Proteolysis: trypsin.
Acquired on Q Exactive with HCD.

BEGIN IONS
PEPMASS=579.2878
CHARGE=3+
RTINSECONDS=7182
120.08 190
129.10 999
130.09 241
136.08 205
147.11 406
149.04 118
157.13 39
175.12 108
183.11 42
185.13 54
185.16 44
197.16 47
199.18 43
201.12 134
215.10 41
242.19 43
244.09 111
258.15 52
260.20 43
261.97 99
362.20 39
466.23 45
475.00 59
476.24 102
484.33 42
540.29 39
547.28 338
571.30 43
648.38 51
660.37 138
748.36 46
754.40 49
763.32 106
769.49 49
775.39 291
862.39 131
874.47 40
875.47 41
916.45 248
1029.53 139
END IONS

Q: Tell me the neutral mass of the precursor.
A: The value is 1734.842 Da, the product of (m/z − 1.00728) and 3.

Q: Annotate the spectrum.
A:
m/z 120.08: imm F
m/z 129.10: y1-H2O
m/z 130.09: y1-NH3
m/z 147.11: y1
m/z 362.20: y3
m/z 476.24: y4
m/z 547.28: y5
m/z 660.37: y6
m/z 763.32: b6
m/z 775.39: y7
m/z 862.39: b7
m/z 874.47: y8
m/z 875.47: y8 isotope

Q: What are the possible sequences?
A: FKNEDEVVDIANNTK
Probability: 99%

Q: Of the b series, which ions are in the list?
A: b6 and b7.

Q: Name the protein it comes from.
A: Succinate-semialdehyde dehydrogenase (TRIADDRAFT_63836, B3RUT6, Trichoplax adhaerens), residues 411 to 425.